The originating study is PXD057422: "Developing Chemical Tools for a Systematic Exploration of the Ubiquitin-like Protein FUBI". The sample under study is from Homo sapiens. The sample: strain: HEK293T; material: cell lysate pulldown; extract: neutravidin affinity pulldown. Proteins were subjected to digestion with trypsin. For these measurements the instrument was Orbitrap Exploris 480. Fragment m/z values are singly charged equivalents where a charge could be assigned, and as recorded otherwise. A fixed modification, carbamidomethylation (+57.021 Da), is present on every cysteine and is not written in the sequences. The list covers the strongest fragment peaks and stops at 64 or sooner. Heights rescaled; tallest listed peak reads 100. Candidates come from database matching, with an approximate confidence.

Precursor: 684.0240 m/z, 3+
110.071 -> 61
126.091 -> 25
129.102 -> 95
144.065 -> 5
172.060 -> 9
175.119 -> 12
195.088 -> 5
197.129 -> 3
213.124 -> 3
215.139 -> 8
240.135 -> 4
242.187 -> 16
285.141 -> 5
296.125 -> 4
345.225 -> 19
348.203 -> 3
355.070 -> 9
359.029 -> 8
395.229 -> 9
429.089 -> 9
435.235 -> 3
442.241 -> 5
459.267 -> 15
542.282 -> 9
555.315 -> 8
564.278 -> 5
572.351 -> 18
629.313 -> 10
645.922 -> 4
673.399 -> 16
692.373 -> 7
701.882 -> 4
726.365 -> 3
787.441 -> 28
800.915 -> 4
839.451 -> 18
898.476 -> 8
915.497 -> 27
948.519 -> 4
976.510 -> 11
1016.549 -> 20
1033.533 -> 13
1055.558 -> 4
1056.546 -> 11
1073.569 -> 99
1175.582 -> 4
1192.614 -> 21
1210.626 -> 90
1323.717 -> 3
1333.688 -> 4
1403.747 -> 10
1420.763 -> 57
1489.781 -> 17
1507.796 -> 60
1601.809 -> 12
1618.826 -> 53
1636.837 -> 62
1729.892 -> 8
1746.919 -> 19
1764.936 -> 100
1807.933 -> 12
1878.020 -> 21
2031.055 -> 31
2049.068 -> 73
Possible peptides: not identified
Neutral mass: 2049.050 Da